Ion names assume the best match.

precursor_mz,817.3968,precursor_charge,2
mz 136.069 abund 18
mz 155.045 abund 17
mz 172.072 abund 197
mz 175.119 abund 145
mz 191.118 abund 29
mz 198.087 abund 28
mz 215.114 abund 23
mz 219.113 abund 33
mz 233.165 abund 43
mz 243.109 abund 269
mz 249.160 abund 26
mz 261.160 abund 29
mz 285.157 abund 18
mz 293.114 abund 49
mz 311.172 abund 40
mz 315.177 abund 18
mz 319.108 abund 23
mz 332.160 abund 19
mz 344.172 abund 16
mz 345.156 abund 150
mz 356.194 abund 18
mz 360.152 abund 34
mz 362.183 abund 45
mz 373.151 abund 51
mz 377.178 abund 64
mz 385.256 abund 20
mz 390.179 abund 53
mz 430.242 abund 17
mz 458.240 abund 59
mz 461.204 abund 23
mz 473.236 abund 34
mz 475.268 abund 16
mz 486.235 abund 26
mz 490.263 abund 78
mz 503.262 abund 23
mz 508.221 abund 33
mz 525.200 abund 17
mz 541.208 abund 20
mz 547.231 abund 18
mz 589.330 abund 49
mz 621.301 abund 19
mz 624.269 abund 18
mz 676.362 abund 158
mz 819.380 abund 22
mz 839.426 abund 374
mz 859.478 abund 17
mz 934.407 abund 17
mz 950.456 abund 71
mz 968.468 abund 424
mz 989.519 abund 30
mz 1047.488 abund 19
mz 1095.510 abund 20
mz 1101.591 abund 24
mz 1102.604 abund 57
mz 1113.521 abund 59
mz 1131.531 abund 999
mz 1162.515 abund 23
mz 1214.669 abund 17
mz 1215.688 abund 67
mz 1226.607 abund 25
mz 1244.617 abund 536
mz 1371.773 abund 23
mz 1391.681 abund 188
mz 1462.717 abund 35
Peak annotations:
175.119 y1 +R
377.178 y3 +SD
490.263 y4 +L
589.330 y5 +V
676.362 y6 +S
839.426 y7 +Y
968.468 y8 +E
1131.531 y9 +Y
1244.617 y10 +L
1391.681 y11 +F
1462.717 y12 +A
172.072 b2 +GN
243.109 b3 +A
390.179 b4 +F
503.262 b5 +L
360.152 y3-17
473.236 y4-17
950.456 y8-18
1113.521 y9-18
1226.607 y10-18
155.045 b2-17
373.151 b4-17
486.235 b5-17
215.114 a3
362.183 a4
475.268 a5
191.118 internal-AF-28
219.113 internal-AF
233.165 internal-FL-28
261.160 internal-FL
293.114 internal-YE
Candidate: GNAFLYEYSVLSDR - 0.99
Formula: C74H108N18O24
Monoisotopic mass: 1632.7784 Da
Precursor mass error: +0.4 ppm
Cleavages seen: 11 of 13
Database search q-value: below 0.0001
Source protein: ABC transporter domain-containing protein (g.20062, A0A1B6F927)
Precursor neutral mass: 1632.779 Da

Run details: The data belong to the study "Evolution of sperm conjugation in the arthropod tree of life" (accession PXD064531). Conditions of this sample: organism: Cuerna striata; material: spermatostyles (pooled from several males); extract: SDS-PAGE gel slice, in-gel tryptic digest; fraction: gel slice 2. Peptides were produced with trypsin as the protease. MS/MS acquired on Orbitrap Fusion Lumos.